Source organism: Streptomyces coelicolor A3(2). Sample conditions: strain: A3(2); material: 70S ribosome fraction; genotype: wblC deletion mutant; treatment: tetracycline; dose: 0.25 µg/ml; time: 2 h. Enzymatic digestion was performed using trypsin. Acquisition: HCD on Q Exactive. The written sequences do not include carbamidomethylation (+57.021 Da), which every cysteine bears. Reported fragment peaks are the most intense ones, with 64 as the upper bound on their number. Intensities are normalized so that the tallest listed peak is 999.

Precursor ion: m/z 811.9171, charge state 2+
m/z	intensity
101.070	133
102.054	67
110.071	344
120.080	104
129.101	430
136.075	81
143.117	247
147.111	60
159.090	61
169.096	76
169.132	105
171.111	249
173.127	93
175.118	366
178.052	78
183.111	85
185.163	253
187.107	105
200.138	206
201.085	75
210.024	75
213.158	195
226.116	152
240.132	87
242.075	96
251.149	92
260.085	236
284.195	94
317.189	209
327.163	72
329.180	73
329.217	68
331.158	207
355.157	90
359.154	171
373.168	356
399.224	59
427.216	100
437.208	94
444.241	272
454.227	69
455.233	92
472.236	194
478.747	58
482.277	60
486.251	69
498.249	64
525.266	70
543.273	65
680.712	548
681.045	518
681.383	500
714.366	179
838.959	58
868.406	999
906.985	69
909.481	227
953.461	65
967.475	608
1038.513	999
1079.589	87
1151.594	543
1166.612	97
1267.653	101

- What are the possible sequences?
  1. LGSDVLAVGTTYEAAR	99%

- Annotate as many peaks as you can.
  102.05,imm(E)
136.08,imm(Y)
143.12,a2
171.11,b2
175.12,y1
185.16,internal VL-CO
201.09,internal EA
213.16,internal VL
240.13,b3-H2O
242.08,internal GSD-H2O
260.09,internal GSD
284.20,internal VLA
317.19,y3
329.18,internal AVGT
355.16,b4-H2O
359.15,internal GSDV
373.17,b4
444.24,a5
454.23,b5-H2O
472.24,b5
868.41,y8
967.48,y9
1038.51,y10
1151.59,y11